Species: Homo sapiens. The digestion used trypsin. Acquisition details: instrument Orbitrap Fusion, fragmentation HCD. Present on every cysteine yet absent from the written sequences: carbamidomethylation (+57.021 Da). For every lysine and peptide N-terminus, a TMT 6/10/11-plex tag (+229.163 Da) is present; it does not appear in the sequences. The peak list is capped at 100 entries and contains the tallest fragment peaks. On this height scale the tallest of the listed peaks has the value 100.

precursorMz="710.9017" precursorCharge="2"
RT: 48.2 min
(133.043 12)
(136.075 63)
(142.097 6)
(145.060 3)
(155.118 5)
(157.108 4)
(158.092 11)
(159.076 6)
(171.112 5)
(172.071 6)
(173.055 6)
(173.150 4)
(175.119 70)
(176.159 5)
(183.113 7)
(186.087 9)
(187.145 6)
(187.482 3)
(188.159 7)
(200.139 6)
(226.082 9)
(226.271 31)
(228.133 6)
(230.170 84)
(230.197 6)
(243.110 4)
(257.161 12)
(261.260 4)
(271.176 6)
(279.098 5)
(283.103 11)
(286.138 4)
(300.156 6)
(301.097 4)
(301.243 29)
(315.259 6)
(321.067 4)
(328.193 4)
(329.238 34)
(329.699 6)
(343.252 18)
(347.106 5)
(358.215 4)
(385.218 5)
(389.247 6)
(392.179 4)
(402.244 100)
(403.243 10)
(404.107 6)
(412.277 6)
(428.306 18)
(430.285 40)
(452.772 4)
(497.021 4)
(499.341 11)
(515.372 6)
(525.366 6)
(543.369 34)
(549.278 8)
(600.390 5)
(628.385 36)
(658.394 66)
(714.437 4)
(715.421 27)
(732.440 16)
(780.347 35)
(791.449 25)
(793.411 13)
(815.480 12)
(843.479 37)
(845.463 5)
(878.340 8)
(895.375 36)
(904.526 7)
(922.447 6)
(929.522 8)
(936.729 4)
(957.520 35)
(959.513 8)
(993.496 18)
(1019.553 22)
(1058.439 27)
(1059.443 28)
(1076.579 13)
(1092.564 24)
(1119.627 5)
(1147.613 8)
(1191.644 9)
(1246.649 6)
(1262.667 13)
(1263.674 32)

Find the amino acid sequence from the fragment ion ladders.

With a charge of 2+, the precursor at m/z 710.9017 amounts to 1419.789 Da as a neutral molecule.

y ladder, starting at 19.018 for water plus a proton, read from the C-terminus:
y1 175.119: +156.101 = R
y(n) 402.244: +227.125 = a mass that would fit A + R, or L/I + N, or Q + V
y(n) 793.411: +391.167 = an unread stretch
y(n) 922.447: +129.036 = E
y(n) 993.496: +71.049 = A
y(n) 1092.564: +99.068 = V
Spacing between the final y ion and MH+: 328.23 = V with the terminal +229.16

b series | from N-terminus | start H+ (1.007):
b1 329.238: +328.231 = V with the terminal +229.16
b2 428.306: +99.068 = V
b3 499.341: +71.035 = A
b4 628.385: +129.044 = E
b5 791.449: +163.064 = Y
b6 904.526: +113.077 = L/I
b7 1019.553: +115.027 = tentatively D
b8 1076.579: +57.026 = G
b9 1147.613: +71.034 = A
Interval from the last b ion to the full peptide (MH+ less H2O): 255.17 = a mass that would fit R + V

Across the two ladders, b 1147.613 to the complement of y 175.119: 99.07 = V

Result: VVAEYL[gap 115.027]GAVR, incomplete where a mass is shown. Any L could be I.

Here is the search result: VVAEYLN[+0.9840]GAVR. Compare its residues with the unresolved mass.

The gap of 115.027 is N[+0.9840], calculated 115.027.
The whole peptide comes to 1419.792 Da, against 1419.789 measured.

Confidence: 0.99
Fragment ions: 136.075: immonium Y | 157.108: y1-H2O | 158.092: y1-NH3 | 175.119: y1 | 228.133: internal GAV | 230.170: cleaved tag | 257.161: y2-NH3 | 286.138: internal LN[+0.9840]G | 300.156: internal VAE | 301.243: a1 | 328.193: y3-NH3 | 329.238: b1 | 385.218: y4-NH3 | 392.179: internal YLN[+0.9840] | 402.244: y4 | 428.306: b2 | 499.341: b3 | 600.390: a4 | 628.385: b4 | 791.449: b5 | 793.411: y7 | 904.526: b6 | 922.447: y8 | 993.496: y9 | 1019.553: b7 | 1076.579: b8 | 1092.564: y10 | 1119.627: a9 | 1147.613: b9